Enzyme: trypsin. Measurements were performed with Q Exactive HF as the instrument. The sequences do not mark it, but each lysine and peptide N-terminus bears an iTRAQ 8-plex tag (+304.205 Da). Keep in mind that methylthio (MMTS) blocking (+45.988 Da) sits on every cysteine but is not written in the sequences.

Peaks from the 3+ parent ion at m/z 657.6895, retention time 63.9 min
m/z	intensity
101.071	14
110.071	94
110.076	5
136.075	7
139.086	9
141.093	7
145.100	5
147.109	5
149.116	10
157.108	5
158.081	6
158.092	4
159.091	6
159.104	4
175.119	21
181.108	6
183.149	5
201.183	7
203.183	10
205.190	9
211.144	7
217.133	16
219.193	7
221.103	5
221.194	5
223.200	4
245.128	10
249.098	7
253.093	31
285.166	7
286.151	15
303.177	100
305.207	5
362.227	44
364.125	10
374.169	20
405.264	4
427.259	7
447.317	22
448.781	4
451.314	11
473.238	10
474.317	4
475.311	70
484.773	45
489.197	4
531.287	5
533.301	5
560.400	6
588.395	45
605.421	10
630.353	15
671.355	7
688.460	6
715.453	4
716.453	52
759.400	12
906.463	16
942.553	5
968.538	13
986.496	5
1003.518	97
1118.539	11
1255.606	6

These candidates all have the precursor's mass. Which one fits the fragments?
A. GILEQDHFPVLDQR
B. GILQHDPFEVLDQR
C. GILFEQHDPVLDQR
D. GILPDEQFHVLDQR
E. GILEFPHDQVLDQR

The peptide is GILQHDPFEVLDQR (B).

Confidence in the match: very strong
Annotated peaks:
  303.177 y2
  1003.518 y8
  110.071 Imm-H
  475.311 b2
  716.453 b4
  484.773 b6²⁺
  588.395 b3
  362.227 b1
  253.093 internal HD
  447.317 a2
  175.119 y1
  374.169 internal PFE
  906.463 y7
  217.133 internal PF-CO
  630.353 y5
  286.151 y2-NH3
  101.071 Imm-Q
  968.538 b6
  759.400 y6
  1118.539 y9
  245.128 internal PF
  473.238 internal PFEV
  427.259 b5²⁺
  671.355 b9²⁺
  285.166 y2-H2O
  560.400 a3
  1255.606 y10
  688.460 a4
  531.287 y4
  533.301 b7²⁺
  986.496 y8-NH3
  157.108 y1-H2O
  489.197 internal DPFE
  158.092 y1-NH3